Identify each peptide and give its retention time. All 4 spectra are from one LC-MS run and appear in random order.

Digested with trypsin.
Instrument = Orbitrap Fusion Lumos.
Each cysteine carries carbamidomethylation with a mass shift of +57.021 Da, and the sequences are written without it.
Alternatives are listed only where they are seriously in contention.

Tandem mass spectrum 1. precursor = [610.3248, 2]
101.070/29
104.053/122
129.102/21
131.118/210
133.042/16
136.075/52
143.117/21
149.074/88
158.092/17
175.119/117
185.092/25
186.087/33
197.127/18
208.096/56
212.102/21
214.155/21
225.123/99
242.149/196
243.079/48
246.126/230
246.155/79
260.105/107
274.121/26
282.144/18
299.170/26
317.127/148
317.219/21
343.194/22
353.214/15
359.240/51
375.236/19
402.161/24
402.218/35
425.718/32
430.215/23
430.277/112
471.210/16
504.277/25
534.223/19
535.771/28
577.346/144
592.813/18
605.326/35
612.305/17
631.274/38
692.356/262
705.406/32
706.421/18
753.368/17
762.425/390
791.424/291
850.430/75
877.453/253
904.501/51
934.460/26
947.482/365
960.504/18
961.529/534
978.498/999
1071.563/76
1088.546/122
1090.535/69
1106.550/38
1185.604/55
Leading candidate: LQTDGQFALAR, 99%
Peak assignments:
978.498: y9
762.425: y7
877.453: y8
242.149: b2
577.346: y5
1088.546: y10-H2O
175.119: y1
430.277: y4
225.123: b2-NH3
246.155: y2
359.240: y3
1106.550: y10
186.087: internal GQ
705.406: y6
101.070: immonium Q
402.161: internal QTDG
343.194: b3
214.155: a2
158.092: y1-NH3
RT (min): 8.8

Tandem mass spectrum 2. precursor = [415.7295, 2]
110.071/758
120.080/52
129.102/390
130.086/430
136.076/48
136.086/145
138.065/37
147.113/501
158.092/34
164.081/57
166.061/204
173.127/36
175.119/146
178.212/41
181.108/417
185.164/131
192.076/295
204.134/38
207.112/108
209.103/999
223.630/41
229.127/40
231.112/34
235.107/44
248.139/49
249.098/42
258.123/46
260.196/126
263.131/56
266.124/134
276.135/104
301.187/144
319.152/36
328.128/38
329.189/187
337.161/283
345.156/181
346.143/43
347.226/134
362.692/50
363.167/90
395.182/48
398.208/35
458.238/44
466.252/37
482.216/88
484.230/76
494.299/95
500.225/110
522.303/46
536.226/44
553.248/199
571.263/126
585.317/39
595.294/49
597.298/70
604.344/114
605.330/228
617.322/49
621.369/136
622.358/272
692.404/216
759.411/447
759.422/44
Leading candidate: AHQFSIK, 99%
Peak assignments:
209.103: b2
110.071: immonium H
147.113: y1
759.411: y6
130.086: y1-NH3
181.108: a2
129.102: y1-H2O
337.161: b3
622.358: y5
605.330: y5-NH3
553.248: b5-H2O
345.156: internal QFS-H2O
347.226: y3
266.124: internal HQ
571.263: b5
260.196: y2
604.344: y5-H2O
500.225: internal HQFS
207.112: internal FS-CO
276.135: internal QF
494.299: y4
363.167: internal QFS
484.230: b4
120.080: immonium F
248.139: internal QF-CO
235.107: internal FS
319.152: b3-H2O
RT (min): 3.4

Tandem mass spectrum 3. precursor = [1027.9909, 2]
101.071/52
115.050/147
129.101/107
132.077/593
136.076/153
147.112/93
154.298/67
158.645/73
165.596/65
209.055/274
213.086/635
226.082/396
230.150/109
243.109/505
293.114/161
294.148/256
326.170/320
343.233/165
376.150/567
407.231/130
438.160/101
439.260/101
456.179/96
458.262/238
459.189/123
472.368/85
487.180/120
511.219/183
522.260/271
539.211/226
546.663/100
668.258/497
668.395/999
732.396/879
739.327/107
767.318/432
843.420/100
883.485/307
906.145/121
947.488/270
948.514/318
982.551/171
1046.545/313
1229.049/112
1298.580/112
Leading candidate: NQPDYYEVVSQPIDLM[+15.9949]K, 99%
Peak assignments:
668.395: y6-CH4SO
732.396: y6
376.150: internal PDY
243.109: b2
668.258: internal PDYYE
226.082: b2-NH3
326.170: internal PID
1046.545: y9
883.485: y8-CH4SO
522.260: y4
947.488: y8
294.148: y2
458.262: y4-CH4SO
539.211: internal PDYY
982.551: y9-CH4SO
343.233: y3-CH4SO
136.076: immonium Y
407.231: y3
230.150: y2-CH4SO
129.101: y1-H2O
438.160: b4-NH3
843.420: y7-NH3
456.179: internal YYE
147.112: y1
101.071: immonium Q
RT (min): 12.5

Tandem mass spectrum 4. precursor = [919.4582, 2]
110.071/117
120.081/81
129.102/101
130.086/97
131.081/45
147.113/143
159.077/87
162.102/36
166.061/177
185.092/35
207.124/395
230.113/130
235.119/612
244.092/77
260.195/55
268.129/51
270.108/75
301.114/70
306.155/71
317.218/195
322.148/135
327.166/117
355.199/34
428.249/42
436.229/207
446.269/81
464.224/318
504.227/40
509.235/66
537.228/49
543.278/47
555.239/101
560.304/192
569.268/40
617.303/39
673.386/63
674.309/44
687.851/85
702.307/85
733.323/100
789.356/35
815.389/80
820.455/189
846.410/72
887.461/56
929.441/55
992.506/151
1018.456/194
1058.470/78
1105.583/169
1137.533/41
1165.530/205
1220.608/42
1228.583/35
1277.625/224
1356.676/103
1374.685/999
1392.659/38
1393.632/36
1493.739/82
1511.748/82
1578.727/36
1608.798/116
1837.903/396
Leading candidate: SAAPHPGDIGDFINEGLK, 99%
Peak assignments:
1374.685: y13
235.119: internal PH
1837.903: prec
207.124: internal PH-CO
464.224: b5
1277.625: y12
436.229: a5
1165.530: b12
317.218: y3
1018.456: b11
560.304: y5
820.455: y7
1105.583: y10
992.506: y9
147.113: y1
230.113: b3
327.166: b4
110.071: immonium H
1608.798: y15
1356.676: y13-H2O
555.239: internal PGDIGD
129.102: y1-H2O
733.323: b8
130.086: y1-NH3
159.077: b2
687.851: y13^2
1493.739: y14-H2O
1511.748: y14
120.081: immonium F
244.092: internal NE
270.108: internal PGD
846.410: b9
306.155: internal APH
301.114: internal NEG
673.386: y6
260.195: y2
543.278: y5-NH3
131.081: a2
1220.608: y11
428.249: y4-H2O
1137.533: a12
617.303: internal PHPGDI
1392.659: b14
1578.727: b16
RT (min): 11.4